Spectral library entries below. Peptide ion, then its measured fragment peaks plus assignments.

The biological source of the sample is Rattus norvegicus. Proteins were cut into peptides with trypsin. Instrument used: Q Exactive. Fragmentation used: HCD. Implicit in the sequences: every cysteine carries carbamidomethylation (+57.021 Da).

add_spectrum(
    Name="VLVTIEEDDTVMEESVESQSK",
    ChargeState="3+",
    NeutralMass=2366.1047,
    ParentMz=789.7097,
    ions=[(923.515, 100), (213.159, 89, "b2"), (1038.540, 81), (1153.498, 80, "y10"), (764.378, 74, "y7"), (751.372, 72), (185.165, 65, "a2"), (314.171, 62), (578.279, 61, "y5"), (893.415, 61, "y8"), (1022.469, 60, "y9"), (449.237, 57, "y4"), (791.430, 55), (201.087, 55), (1152.630, 52), (922.511, 51), (864.454, 46), (538.258, 45), (261.091, 42), (1033.458, 39), (201.123, 39), (1154.486, 37), (173.129, 37), (175.120, 36), (1151.624, 36), (159.092, 36), (993.503, 34), (1122.534, 33), (920.373, 32), (1037.539, 31), (1097.535, 31, "b10-H2O"), (259.093, 31), (677.349, 29, "y6"), (234.145, 29, "y2"), (1265.690, 26), (147.113, 26, "y1"), (391.194, 26), (427.256, 25), (300.809, 25), (1115.538, 24, "b10")]
)
How sure: firm

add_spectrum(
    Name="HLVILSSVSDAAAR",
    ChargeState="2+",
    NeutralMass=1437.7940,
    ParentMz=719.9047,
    ions=[(251.150, 100, "b2"), (1188.657, 86, "y12"), (223.156, 63, "a2"), (1089.588, 54, "y11"), (976.508, 43, "y10"), (863.421, 39, "y9"), (332.208, 36, "b3-H2O"), (350.219, 35, "b3"), (248.160, 28), (402.165, 26), (175.119, 25, "y1"), (374.170, 22), (319.198, 22), (388.230, 20, "y4"), (702.349, 19), (463.302, 19, "b4"), (147.113, 18), (1301.747, 16, "y13"), (776.388, 15, "y8"), (473.202, 14), (329.183, 13), (810.444, 12), (442.266, 12), (301.186, 10), (230.150, 10), (576.382, 10, "b5"), (173.092, 9), (589.261, 9), (692.356, 8), (760.322, 8), (420.176, 8), (1302.732, 7), (742.309, 7), (675.334, 7), (676.355, 7), (607.271, 7), (178.134, 6), (290.145, 6), (213.160, 6, "int(LV)"), (300.806, 6)]
)
How sure: firm

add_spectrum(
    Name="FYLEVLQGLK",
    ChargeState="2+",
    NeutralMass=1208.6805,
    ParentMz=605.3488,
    ions=[(283.144, 100, "a2"), (175.119, 49), (899.552, 47, "y8"), (311.140, 41, "b2"), (451.229, 40), (175.090, 32), (786.472, 29, "y7"), (300.820, 24), (657.432, 23, "y6"), (564.316, 22), (173.128, 19), (212.298, 19), (201.125, 17), (446.275, 16), (317.219, 16, "y3"), (199.180, 16), (243.134, 15), (203.087, 15), (158.093, 14), (147.113, 14, "y1"), (212.278, 14), (793.403, 14), (832.418, 14), (213.161, 14), (1210.639, 13), (235.106, 13), (949.635, 13), (1022.501, 12), (260.200, 12, "y2"), (589.294, 12), (668.964, 11), (260.106, 11), (215.139, 11), (327.083, 11), (227.175, 10), (202.122, 9)]
)
How sure: firm

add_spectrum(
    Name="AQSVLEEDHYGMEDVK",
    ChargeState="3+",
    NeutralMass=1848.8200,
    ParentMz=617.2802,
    ions=[(246.181, 100, "y2"), (200.104, 95, "b2"), (147.113, 84, "y1"), (183.076, 76, "b2-NH3"), (159.113, 57, "int(SV-CO)"), (187.108, 45, "int(SV)"), (166.050, 44), (916.501, 38), (841.377, 37, "y7"), (571.321, 31), (678.310, 29, "y6"), (1405.551, 29), (269.124, 28, "b3-H2O"), (915.495, 26), (1351.530, 24, "y11"), (1219.454, 21), (155.082, 21), (978.430, 21, "y8"), (1093.457, 21, "y9"), (243.135, 20, "int(LE)"), (1222.502, 20, "y10"), (300.809, 19), (175.119, 18), (287.135, 17, "b3"), (837.419, 17), (819.432, 17), (471.288, 15), (173.129, 15), (652.834, 15), (298.118, 15), (825.865, 15, "y14(2+)"), (732.810, 14, "y12(2+)"), (818.438, 14), (228.172, 13, "y2-H2O"), (1106.377, 13), (1352.558, 13), (215.140, 13, "int(LE-CO)"), (275.172, 13), (708.377, 13), (195.114, 13)]
)
How sure: firm